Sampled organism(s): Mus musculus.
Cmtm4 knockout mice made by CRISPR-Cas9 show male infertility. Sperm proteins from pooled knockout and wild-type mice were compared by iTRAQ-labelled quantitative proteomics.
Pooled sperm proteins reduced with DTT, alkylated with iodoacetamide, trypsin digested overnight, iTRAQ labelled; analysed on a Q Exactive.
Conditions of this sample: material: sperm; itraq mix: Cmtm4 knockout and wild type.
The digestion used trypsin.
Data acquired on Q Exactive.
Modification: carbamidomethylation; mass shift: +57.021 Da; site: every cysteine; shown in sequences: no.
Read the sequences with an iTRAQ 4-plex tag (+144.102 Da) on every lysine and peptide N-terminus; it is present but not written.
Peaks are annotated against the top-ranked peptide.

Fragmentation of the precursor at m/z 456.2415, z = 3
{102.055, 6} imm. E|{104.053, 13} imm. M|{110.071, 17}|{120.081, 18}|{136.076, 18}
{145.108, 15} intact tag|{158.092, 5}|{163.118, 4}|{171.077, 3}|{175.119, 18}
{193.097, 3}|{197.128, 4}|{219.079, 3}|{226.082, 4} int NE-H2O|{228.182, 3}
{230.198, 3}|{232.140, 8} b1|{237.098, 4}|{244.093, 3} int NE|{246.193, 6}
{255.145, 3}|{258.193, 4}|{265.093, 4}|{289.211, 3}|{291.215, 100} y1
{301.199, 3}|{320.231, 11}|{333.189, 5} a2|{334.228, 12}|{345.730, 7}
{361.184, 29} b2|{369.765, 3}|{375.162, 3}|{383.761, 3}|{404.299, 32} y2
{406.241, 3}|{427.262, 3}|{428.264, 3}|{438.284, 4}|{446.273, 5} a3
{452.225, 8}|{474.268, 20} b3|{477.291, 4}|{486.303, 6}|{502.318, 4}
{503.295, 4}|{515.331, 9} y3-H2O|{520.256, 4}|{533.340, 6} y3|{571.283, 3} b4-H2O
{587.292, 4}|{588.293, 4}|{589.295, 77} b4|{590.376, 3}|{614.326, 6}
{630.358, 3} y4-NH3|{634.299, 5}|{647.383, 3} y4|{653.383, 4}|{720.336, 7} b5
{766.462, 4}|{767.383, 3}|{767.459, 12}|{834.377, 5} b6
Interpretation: SEIDMNEIK (99%)
Modified residues: only the fixed ones; Monoisotopic mass: 1365.7054 Da; Precursor error: -2.0 ppm; Bonds covered: 8 of 8; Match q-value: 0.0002; Protein: Annexin A1 (Anxa1, P10107); Location: 304-312; Neutral mass: 1365.703 Da